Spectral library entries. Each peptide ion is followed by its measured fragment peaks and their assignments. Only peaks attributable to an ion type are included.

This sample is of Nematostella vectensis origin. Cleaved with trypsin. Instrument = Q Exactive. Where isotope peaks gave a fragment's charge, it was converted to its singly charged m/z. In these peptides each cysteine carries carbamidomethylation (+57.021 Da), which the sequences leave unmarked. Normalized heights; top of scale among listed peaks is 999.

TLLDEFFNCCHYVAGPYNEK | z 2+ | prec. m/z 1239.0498
2262.943   233 = y18;
2149.861   242 = y17;
2034.843   330 = y16;
2017.816   106 = y16-NH3;
1905.801   225 = y15;
1827.749   206 = b15;
1770.750   382 = b14;
1758.717   347 = y14;
1741.692   100 = y14-NH3;
1699.721   485 = b13;
1611.672   204 = y13;
1600.647   211 = b12;
1594.617   54 = y13-NH3;
1497.618   284 = y12;
1437.583   213 = b11;
1337.600   202 = y11;
1177.559   146 = y10;
1160.549   71 = y10-NH3;
1040.502   327 = y9;
954.397   67 = b16-NH3++;
877.439   415 = y8;
778.373   999 = y7;
761.346   59 = y7-NH3;
719.357   94 = b6;
707.335   957 = y6;
701.345   94 = b6-H2O;
690.308   56 = y6-NH3;
650.315   449 = y5;
633.283   86 = y5-NH3;
572.294   131 = b5;
554.277   69 = b5-H2O;
443.251   94 = b4;
432.187   56 = internal-GPYN;
392.143   47 = internal-DEF;
390.198   274 = y3;
375.166   48 = internal-PYN;
373.170   62 = y3-NH3;
358.158   67 = internal-LDE;
328.221   67 = b3;
276.154   73 = y2;
258.143   67 = y2-H2O;
245.076   63 = internal-DE;
229.117   62 = internal-LD;
215.139   269 = b2;
187.144   334 = a2
Chance of being right: 0.99

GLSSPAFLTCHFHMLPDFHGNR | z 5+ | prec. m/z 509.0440
2197.022   358 = y18;
2099.968   162 = y17;
2028.930   330 = y16;
1881.863   263 = y15;
1768.776   463 = y14;
1667.727   117 = y13;
1370.640   51 = y11;
1223.570   155 = y10;
1086.519   78 = y9;
955.473   169 = y8;
842.389   999 = y7;
630.311   654 = y5;
483.242   134 = y4;
346.183   246 = y3;
332.194   45 = internal-AFL;
285.133   86 = internal-HF;
242.125   186 = y4++;
240.134   82 = b3-H2O;
213.087   62 = internal-PD;
201.123   55 = internal-LS;
175.119   102 = y1
Chance of being right: 0.99